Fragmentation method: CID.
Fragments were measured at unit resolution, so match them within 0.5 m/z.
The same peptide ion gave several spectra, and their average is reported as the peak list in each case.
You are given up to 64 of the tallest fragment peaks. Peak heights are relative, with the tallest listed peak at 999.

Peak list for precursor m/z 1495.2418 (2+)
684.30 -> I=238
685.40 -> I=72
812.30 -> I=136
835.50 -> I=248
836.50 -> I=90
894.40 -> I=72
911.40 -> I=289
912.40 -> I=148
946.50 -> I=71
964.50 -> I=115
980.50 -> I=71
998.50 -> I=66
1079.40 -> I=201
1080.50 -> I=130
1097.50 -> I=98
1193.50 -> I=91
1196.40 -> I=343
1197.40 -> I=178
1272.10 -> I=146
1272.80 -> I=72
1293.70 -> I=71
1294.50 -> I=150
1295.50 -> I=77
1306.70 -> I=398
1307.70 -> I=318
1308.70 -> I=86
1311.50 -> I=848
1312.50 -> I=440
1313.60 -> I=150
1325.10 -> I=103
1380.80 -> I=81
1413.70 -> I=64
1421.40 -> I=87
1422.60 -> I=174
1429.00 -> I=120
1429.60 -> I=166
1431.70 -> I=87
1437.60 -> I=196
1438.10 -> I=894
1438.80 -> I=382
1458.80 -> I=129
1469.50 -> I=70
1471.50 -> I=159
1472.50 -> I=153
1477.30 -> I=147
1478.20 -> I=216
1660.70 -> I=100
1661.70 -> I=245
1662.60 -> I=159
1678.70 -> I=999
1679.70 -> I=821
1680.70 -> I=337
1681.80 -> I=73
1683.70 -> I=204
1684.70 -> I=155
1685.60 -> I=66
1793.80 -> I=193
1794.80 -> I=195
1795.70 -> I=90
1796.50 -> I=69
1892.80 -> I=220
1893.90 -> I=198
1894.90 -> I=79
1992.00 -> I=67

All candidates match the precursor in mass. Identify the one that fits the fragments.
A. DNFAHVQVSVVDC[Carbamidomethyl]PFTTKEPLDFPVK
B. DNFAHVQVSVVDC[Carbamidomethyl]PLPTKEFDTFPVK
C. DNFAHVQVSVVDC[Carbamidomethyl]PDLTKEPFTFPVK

The answer is C. b and y ions that find a matching peak: 20 for A, 21 for B and 24 for C.

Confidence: near certain, 99%
Assignments: 1678.70 [y14]; 1438.10 [y25^2+]; 1311.50 [b12]; 1679.70 [y14 isotope]; 1312.50 [b12 isotope]; 1306.70 [y11]; 1196.40 [b11]; 1307.70 [y11 isotope]; 911.40 [b8]; 835.50 [y7]; 1661.70 [y14-17]; 684.30 [b6]; 1892.80 [y16]; 1683.70 [b15]; 1079.40 [b10-18]; 1893.90 [y16 isotope]; 1794.80 [y15 isotope]; 1793.80 [y15]; 1197.40 [b11 isotope]; 1471.50 [b13]; 1662.60 [y14-17 isotope]; 1684.70 [b15 isotope]; 1472.50 [b13 isotope]; 1294.50 [b12-17]; 912.40 [b8 isotope]; 812.30 [b7]; 964.50 [y8]; 1660.70 [y14-18]; 1097.50 [b10]; 1193.50 [y10]; 836.50 [y7 isotope]; 1380.80 [y24^2+]; 1295.50 [b12-17 isotope]; 894.40 [b8-17]; 685.40 [b6 isotope]; 980.50 [b9-18]; 946.50 [y8-18]; 1293.70 [b12-18]; 1992.00 [y17]; 998.50 [b9]